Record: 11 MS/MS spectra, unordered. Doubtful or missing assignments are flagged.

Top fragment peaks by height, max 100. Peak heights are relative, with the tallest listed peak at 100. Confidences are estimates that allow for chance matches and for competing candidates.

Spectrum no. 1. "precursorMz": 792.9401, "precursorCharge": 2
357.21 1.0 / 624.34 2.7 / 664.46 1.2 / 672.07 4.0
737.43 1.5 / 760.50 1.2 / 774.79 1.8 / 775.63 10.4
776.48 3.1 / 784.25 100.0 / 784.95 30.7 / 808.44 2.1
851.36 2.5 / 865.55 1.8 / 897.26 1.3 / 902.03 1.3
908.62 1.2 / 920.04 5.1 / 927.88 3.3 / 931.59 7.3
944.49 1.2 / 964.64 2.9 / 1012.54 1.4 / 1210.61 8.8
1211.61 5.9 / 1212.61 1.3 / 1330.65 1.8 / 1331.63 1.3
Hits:
1) QNK[+4.0251]PTGFALGSIEGR[+6.0201], 90%
Precursor error: -0.5 ppm | Backbone bonds with an ion: 4 of 14 | Stretches of unproven order: Q1-N2, P4-F7, A8-L9, G10-R15
Annotation: 784.25: p-H2O++, 1210.61: y12, 1211.61: y12 isotope, 672.07: y13++, 624.34: y6, 808.44: y8, 1330.65: b13-NH3, 1331.63: b13-NH3 isotope, 944.49: b9-NH3, 357.21: b3-H2O

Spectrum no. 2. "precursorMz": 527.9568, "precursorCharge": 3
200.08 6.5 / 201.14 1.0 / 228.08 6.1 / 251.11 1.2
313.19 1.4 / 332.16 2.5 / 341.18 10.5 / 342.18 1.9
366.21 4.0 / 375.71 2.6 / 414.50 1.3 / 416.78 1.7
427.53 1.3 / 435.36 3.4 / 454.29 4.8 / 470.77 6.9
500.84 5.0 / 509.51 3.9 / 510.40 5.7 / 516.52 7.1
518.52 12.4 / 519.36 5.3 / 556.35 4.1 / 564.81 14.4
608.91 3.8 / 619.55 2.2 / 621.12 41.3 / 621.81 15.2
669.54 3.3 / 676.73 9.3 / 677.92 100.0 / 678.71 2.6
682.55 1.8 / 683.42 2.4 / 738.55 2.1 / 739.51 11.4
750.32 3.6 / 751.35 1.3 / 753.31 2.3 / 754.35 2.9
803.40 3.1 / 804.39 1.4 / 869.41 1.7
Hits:
1) NLLIQNK[+8.0142]PGDDPNK[+8.0142], 90%
Precursor error: -0.5 ppm | Backbone bonds with an ion: 6 of 13 | Stretches of unproven order: N1-L2, N6-K7, P8-D11, P12-K14
Annotation: 677.92: y12++, 621.12: y11++, 564.81: y10++, 341.18: b3, 200.08: a2, 228.08: b2, 500.84: y9++, 454.29: b4, 366.21: y3, 608.91: b11++, 750.32: y7, 375.71: y7++, 751.35: y7 isotope

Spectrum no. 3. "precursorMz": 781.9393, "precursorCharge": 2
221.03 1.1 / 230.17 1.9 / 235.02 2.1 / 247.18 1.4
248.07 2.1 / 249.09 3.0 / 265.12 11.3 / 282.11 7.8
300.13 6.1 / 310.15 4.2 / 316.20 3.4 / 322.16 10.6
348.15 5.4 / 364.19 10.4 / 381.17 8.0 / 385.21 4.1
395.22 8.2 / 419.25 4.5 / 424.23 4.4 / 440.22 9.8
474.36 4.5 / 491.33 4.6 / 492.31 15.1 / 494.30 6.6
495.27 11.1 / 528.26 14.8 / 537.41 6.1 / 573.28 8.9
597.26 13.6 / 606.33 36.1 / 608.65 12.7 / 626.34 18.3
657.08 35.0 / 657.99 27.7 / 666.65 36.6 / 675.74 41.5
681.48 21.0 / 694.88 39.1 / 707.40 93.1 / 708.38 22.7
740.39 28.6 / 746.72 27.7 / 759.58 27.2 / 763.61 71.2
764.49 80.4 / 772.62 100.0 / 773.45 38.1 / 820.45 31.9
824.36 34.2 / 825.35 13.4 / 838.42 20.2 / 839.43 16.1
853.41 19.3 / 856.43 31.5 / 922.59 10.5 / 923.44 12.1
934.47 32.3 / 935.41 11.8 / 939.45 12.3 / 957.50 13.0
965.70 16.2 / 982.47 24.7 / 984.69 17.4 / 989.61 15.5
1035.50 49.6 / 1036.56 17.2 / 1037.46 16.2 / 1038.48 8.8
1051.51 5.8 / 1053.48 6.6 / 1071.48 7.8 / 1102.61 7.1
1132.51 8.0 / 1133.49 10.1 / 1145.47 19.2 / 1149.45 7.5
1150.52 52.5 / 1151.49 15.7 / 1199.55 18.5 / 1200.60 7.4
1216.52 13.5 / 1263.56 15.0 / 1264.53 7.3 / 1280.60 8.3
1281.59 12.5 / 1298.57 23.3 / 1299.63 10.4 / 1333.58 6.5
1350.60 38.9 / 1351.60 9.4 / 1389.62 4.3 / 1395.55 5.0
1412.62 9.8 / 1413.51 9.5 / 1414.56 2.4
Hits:
1) VLSLDTNITNQVNK[+4.0251], 99%
Precursor error: +1.7 ppm | Backbone bonds with an ion: 12 of 13 | Stretches of unproven order: V1-L2
Annotation: 772.62: p-H2O++, 707.40: y6, 1150.52: y10, 1035.50: y9, 675.74: y12++, 1350.60: y12, 606.33: y5, 934.47: y8, 820.45: y7, 856.43: b8, 1298.57: b12, 708.38: y6 isotope, 838.42: b8-H2O, 1199.55: b11, 1036.56: y9 isotope, 1151.49: y10 isotope, 492.31: y4, 1263.56: y11, 528.26: b5, 957.50: b9, 1281.59: b12-NH3, 939.45: b9-H2O, 935.41: y8 isotope, 265.12: y2, 1299.63: b12 isotope, 364.19: y3, 1133.49: y10-NH3, 1412.62: b13, 1413.51: b13 isotope, 1351.60: y12 isotope, 1280.60: b12-H2O, 395.22: b4-H2O, 1132.51: y10-H2O, 1071.48: b10, 282.11: b3-H2O, 1200.60: b11 isotope, 1264.53: y11 isotope, 1053.48: b10-H2O, 1333.58: y12-NH3, 300.13: b3, 1395.55: b13-NH3, 474.36: y4-H2O, 385.21: a4, 248.07: y2-NH3, 247.18: y2-H2O

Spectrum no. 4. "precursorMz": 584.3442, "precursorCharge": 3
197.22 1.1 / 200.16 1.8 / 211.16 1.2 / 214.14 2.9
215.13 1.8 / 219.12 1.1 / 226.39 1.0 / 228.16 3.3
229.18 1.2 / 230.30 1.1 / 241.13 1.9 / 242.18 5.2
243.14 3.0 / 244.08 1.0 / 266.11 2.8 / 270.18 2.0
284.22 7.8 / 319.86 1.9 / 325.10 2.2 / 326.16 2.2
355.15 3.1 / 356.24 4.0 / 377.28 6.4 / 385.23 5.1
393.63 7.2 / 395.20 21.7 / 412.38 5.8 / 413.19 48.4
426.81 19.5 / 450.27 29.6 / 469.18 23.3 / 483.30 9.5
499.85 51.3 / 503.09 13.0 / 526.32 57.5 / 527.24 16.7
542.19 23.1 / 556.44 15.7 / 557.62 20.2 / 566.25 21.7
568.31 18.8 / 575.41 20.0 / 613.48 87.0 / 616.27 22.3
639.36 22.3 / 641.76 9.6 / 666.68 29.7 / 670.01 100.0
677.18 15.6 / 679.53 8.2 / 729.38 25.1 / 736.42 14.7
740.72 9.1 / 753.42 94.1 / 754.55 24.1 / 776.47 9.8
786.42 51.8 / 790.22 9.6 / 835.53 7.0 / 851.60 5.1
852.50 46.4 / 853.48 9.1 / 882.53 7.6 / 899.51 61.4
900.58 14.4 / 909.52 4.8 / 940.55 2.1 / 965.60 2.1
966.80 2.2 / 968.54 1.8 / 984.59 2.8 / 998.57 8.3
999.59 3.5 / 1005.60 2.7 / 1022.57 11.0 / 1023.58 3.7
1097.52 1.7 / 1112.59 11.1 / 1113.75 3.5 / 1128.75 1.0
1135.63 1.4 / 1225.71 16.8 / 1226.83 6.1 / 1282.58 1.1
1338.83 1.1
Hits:
1) LQNIFLGLVNIIEEK[+8.0142], 99%
Precursor error: -0.7 ppm | Backbone bonds with an ion: 12 of 14 | Stretches of unproven order: L1-Q2, E14-K15
Annotation: 670.01: b12++, 753.42: y6, 613.48: b11++, 899.51: b8, 526.32: y4, 786.42: b7, 499.85: b9++, 413.19: y3, 852.50: y7, 450.27: b8++, 729.38: b6, 754.55: y6 isotope, 469.18: b4, 616.27: b5, 639.36: y5, 395.20: y3-H2O, 426.81: y7++, 568.31: y10++, 1225.71: b11, 527.24: y4 isotope, 736.42: y6-NH3, 900.58: b8 isotope, 1112.59: b10, 1022.57: y9, 790.22: b14-H2O++, 641.76: y11++, 483.30: y8++, 853.48: y7 isotope, 998.57: b9, 284.22: y2, 882.53: b8-NH3, 393.63: b7++, 835.53: y7-NH3, 377.28: y6++, 1226.83: b11 isotope, 242.18: b2, 356.24: b3, 1023.58: y9 isotope, 999.59: b9 isotope, 1113.75: b10 isotope, 214.14: a2, 266.11: y2-H2O, 1005.60: y9-NH3, 965.60: y8, 1135.63: y10, 1338.83: b12

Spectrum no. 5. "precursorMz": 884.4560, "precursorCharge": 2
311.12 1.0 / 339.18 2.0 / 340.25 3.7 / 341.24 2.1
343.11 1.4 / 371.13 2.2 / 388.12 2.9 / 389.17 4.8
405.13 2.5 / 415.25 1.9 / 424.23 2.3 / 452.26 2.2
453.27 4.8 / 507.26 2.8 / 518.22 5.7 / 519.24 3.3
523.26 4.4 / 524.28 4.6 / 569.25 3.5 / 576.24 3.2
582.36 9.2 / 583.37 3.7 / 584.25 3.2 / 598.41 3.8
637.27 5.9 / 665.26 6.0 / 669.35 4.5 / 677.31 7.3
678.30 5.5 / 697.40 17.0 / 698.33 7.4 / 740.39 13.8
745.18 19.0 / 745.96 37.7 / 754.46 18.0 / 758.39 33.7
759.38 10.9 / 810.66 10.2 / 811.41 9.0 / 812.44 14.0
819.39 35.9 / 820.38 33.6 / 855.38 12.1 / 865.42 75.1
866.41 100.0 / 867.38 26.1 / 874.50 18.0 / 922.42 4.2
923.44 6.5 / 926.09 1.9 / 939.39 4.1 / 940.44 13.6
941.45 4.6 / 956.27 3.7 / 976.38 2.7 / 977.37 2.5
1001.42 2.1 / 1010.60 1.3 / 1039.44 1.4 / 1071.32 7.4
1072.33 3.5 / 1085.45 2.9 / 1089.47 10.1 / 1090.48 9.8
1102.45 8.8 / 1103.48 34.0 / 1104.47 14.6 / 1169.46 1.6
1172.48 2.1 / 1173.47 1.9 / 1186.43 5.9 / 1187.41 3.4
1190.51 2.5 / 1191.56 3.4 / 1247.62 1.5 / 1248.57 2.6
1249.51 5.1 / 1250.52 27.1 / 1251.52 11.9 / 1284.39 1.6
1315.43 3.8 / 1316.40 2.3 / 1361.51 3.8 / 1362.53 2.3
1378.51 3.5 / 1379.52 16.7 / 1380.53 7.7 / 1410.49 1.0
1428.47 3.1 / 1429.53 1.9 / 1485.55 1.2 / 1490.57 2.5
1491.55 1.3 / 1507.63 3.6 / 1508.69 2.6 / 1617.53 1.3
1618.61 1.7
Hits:
1) FLQEFYQDDELGK[+4.0251]K[+4.0251], 99%
Precursor error: +0.4 ppm | Backbone bonds with an ion: 12 of 13 | Stretches of unproven order: none
Annotation: 1103.48: y9, 1250.52: y10, 754.46: y12++, 697.40: y6, 1379.52: y11, 1104.47: y9 isotope, 812.44: y7, 940.44: y8, 1251.52: y10 isotope, 810.66: y13++, 582.36: y5, 1380.53: y11 isotope, 698.33: y6 isotope, 1071.32: b8, 923.44: y8-NH3, 665.26: b5, 1186.43: b9, 637.27: a5, 518.22: b4, 389.17: b3, 453.27: y4, 941.45: y8 isotope, 922.42: y8-H2O, 939.39: b7-NH3, 1315.43: b10, 340.25: y3, 583.37: y5 isotope, 956.27: b7, 1507.63: y12, 1072.33: b8 isotope, 1187.41: b9 isotope, 1428.47: b11, 1085.45: y9-H2O, 1508.69: y12 isotope, 1490.57: y12-NH3, 1316.40: b10 isotope, 371.13: b3-H2O, 1429.53: b11 isotope, 1169.46: b9-NH3, 1491.55: y12-NH3 isotope, 1485.55: b12

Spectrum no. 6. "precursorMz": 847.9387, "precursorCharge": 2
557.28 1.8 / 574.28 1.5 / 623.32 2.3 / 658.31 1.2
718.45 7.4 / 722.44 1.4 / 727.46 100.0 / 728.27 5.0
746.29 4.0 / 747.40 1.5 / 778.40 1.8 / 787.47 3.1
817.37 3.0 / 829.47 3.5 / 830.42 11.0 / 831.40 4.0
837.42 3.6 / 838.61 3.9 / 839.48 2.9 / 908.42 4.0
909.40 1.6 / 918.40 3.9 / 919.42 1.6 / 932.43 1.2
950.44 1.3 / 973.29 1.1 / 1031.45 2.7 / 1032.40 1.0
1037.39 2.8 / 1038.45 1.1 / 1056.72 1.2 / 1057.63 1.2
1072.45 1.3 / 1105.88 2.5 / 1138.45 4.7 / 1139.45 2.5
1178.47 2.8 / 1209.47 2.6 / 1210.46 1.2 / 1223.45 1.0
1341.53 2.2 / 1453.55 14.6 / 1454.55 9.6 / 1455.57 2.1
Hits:
1) LQPFATEADVEEALR[+6.0201], 99%
Precursor error: +0.6 ppm | Backbone bonds with an ion: 7 of 14 | Stretches of unproven order: L1-Q2, P3-F4, D9-V10, E11-R15
Annotation: 727.46: y13++, 1453.55: y13, 830.42: a8, 1454.55: y13 isotope, 718.45: y13-H2O++, 1138.45: y10, 908.42: y8, 837.42: y7, 787.47: b7, 1037.39: y9, 1209.47: y11, 1139.45: y10 isotope, 623.32: y5, 909.40: y8 isotope, 1210.46: y11 isotope, 1038.45: y9 isotope

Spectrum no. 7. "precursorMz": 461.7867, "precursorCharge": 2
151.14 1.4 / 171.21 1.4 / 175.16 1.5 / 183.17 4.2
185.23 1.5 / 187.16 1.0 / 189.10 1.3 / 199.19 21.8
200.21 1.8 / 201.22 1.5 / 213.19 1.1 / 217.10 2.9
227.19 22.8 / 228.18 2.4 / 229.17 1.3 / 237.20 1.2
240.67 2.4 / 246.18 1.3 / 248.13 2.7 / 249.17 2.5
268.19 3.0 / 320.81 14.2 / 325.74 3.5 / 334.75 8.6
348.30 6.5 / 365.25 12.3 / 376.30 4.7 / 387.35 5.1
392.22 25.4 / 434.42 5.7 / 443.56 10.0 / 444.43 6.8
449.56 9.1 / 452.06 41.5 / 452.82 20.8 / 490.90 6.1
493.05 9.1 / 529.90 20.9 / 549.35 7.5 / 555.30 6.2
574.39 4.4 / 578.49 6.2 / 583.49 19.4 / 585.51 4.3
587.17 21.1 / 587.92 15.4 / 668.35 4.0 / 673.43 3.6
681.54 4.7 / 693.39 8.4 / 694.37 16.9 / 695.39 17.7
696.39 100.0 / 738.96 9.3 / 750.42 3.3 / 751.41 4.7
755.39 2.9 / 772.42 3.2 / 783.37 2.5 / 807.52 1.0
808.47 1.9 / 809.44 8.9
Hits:
1) ILFNNAVK[+4.0251], 99%
Precursor error: +0.3 ppm | Backbone bonds with an ion: 5 of 7 | Stretches of unproven order: N4-A6
Annotation: 696.39: y6, 227.19: b2, 199.19: a2, 809.44: y7, 549.35: y5, 574.39: a5, 673.43: b6, 772.42: b7, 755.39: b7-NH3, 151.14: y1

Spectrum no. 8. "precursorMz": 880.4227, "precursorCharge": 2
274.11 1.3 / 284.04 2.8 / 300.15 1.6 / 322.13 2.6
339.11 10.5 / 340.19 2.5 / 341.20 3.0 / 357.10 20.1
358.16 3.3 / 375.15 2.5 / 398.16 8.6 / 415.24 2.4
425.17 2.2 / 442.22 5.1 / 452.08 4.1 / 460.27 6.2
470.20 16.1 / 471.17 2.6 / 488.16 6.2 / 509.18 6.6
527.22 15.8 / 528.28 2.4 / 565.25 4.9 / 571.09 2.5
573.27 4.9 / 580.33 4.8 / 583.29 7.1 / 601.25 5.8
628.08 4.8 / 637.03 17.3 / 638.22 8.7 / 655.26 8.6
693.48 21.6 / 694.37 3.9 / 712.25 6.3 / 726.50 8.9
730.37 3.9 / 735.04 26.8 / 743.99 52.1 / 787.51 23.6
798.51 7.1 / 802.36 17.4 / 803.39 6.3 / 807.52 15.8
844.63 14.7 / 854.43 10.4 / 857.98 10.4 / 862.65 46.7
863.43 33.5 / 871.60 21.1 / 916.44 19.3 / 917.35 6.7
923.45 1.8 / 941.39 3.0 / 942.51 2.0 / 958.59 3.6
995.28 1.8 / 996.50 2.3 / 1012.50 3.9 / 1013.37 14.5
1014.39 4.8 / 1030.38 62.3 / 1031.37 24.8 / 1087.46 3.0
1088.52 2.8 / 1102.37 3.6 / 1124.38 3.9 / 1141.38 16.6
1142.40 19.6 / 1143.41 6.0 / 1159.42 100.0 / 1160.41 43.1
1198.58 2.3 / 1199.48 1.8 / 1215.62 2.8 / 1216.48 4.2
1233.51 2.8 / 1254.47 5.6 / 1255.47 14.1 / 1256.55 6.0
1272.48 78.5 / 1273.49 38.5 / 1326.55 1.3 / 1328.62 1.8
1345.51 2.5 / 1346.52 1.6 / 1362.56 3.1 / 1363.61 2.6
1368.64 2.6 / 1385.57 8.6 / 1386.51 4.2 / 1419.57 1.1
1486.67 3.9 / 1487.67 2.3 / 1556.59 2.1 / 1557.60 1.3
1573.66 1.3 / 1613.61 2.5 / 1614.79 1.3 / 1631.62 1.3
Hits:
1) WSTIIENNFQEGH[+57.0215]K, 75%
Annotation: 1159.42: y9, 1272.48: y10, 1030.38: y8, 743.99: y12++, 1160.41: y9 isotope, 1273.49: y10 isotope, 735.04: y12-H2O++, 1031.37: y8 isotope, 787.51: y13++, 693.48: y11++, 871.60: p-H2O++, 357.10: b3-H2O, 1142.40: y9-NH3, 916.44: y7, 802.36: y6, 637.03: y10++, 1141.38: y9-H2O, 470.20: b4-H2O, 807.52: b13++, 527.22: y4, 844.63: b7, 1013.37: y8-NH3, 1255.47: y10-NH3, 655.26: y5, 1385.57: y11, 398.16: y3, 583.29: b5-H2O, 917.35: y7 isotope, 509.18: y4-H2O, 803.39: y6 isotope, 712.25: b6-H2O, 488.16: b4, 460.27: a4, 1256.55: y10-NH3 isotope, 1143.41: y9-NH3 isotope, 601.25: b5, 1254.47: y10-H2O, 573.27: a5, 1014.39: y8-NH3 isotope, 580.33: y9++, 1216.48: b10-NH3, 1386.51: y11 isotope, 730.37: b6, 1012.50: y8-H2O, 1486.67: y12, 958.59: b8, 358.16: b3-H2O isotope, 1362.56: b11, 341.20: y2, 941.39: b8-NH3, 1087.46: b9-H2O, 1233.51: b10, 1215.62: b10-H2O, 1363.61: b11 isotope, 1368.64: y11-NH3, 471.17: b4-H2O isotope, 1613.61: b13, 1345.51: b11-NH3, 375.15: b3, 528.28: y4 isotope, 1487.67: y12 isotope, 942.51: b8-NH3 isotope, 1346.52: b11-NH3 isotope, 1614.79: b13 isotope, 274.11: b2, 1419.57: b12

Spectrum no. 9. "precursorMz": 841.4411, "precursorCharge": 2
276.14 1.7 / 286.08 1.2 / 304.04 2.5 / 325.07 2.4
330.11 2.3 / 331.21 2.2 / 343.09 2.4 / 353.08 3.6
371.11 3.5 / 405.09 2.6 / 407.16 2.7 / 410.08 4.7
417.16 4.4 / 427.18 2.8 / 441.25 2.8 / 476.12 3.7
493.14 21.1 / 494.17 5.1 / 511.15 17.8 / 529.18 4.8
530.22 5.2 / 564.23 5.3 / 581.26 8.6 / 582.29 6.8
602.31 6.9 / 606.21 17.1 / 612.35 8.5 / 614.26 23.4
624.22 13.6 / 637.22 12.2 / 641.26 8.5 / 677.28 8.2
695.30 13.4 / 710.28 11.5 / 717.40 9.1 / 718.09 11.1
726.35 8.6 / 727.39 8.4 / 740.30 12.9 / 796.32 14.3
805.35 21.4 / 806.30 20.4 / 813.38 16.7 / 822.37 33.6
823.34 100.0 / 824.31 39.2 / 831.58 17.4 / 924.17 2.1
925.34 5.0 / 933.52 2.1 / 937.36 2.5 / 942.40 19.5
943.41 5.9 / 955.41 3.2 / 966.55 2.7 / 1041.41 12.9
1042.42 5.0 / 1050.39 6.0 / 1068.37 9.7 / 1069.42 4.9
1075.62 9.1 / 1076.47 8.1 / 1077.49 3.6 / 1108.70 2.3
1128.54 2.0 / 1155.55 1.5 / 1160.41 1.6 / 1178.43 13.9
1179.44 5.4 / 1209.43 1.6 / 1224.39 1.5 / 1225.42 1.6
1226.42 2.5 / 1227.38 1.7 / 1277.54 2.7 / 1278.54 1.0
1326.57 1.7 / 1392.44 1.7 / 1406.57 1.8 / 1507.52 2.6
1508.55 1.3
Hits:
1) FQEVHVQSLPQVDR, 90%
Precursor error: +5.5 ppm | Backbone bonds with an ion: 7 of 13 | Stretches of unproven order: F1-E3, Q7-S8, P10-D13
Annotation: 614.26: y5, 942.40: y8, 796.32: y7-H2O, 1178.43: y10, 624.22: b5-NH3, 1041.41: y9, 740.30: b6, 710.28: y6-NH3, 1068.37: b9, 641.26: b5, 1050.39: b9-H2O, 943.41: y8 isotope, 1179.44: y10 isotope, 1042.42: y9 isotope, 925.34: y8-NH3, 1069.42: b9 isotope, 476.12: a4, 371.11: y3-H2O, 955.41: b8, 1277.54: y11, 405.09: b3, 1507.52: b13, 937.36: b8-H2O, 1508.55: b13 isotope, 1278.54: y11 isotope

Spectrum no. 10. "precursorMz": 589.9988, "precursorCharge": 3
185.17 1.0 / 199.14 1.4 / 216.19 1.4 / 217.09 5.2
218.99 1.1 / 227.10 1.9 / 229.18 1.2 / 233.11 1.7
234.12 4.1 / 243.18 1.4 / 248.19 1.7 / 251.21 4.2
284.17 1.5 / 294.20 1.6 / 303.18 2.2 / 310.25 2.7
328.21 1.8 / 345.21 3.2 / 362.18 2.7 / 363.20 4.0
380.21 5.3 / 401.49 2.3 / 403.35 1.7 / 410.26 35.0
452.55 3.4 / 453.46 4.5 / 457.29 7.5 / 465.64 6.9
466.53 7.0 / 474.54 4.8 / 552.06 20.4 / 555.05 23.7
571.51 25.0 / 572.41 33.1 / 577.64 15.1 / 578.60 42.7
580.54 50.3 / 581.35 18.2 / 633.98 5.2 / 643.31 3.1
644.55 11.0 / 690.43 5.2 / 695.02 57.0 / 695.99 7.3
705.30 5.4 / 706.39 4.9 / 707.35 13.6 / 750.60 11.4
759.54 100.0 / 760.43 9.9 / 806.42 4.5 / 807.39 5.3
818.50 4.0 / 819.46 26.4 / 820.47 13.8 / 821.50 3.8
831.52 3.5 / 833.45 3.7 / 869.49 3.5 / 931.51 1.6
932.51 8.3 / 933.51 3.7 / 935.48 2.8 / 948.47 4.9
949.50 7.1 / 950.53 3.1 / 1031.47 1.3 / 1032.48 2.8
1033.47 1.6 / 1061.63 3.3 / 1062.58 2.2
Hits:
1) NK[+8.0142]ETLIIEPEK[+8.0142]NASR[+10.0083], 99%
Precursor error: +0.5 ppm | Backbone bonds with an ion: 9 of 14 | Stretches of unproven order: P9-K11, N12-S14
Annotation: 759.54: y13++, 695.02: y12++, 410.26: y7++, 819.46: y7, 552.06: y14+++, 707.35: b6, 750.60: y13-H2O++, 644.55: y11++, 932.51: b8-NH3, 457.29: y4, 949.50: b8, 380.21: b3, 690.43: b6-NH3, 948.47: y8, 251.21: b2, 234.12: b2-NH3, 363.20: b3-NH3, 933.51: b8-NH3 isotope, 1061.63: y9, 950.53: b8 isotope, 1062.58: y9 isotope, 185.17: y1

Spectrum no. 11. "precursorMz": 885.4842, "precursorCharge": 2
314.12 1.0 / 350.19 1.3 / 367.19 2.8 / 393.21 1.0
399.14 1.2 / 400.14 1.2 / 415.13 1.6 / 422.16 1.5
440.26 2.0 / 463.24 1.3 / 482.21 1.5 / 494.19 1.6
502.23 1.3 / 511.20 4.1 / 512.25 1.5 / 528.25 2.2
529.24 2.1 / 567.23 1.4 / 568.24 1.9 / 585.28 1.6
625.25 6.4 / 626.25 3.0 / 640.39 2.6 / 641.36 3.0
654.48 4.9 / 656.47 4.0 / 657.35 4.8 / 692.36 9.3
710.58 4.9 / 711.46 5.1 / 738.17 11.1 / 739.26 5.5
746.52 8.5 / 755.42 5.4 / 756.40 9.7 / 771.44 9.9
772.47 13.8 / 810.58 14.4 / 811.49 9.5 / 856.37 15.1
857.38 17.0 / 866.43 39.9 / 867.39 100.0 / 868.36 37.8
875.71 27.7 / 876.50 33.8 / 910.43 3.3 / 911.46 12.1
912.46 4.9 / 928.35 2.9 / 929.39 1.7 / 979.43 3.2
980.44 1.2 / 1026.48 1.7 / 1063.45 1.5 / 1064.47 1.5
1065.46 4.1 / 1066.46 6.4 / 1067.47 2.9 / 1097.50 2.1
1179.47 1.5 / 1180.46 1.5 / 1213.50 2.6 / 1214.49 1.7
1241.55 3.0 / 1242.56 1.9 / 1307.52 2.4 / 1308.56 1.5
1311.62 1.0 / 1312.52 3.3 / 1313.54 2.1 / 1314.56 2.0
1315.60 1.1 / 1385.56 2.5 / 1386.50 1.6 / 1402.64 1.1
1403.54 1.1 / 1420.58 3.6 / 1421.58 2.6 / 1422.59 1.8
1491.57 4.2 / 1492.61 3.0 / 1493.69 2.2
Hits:
1) LITQTFSHHNQLAQK[+4.0251], 99%
Precursor error: +0.9 ppm | Backbone bonds with an ion: 10 of 14 | Stretches of unproven order: T3-T5, N10-Q11
Annotation: 876.50: p-H2O++, 810.58: b14++, 772.47: y13++, 911.46: b8-NH3, 746.52: b13++, 1066.46: y9, 912.46: b8-NH3 isotope, 1491.57: b13, 1065.46: b9, 1420.58: b12, 910.43: b8-H2O, 979.43: y8, 1492.61: b13 isotope, 1067.47: y9 isotope, 928.35: b8, 1213.50: y10, 1421.58: b12 isotope, 1307.52: b11, 1214.49: y10 isotope, 929.39: b8 isotope, 1308.56: b11 isotope, 980.44: y8 isotope

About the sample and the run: The sample comes from Homo sapiens. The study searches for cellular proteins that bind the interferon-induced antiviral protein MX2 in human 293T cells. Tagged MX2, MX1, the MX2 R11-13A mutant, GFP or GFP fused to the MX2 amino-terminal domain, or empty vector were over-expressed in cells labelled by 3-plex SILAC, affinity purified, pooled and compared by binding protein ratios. Digestion of the proteins employed trypsin. The instrument used was LTQ Orbitrap Velos. Fragment tolerance: 0.5 m/z.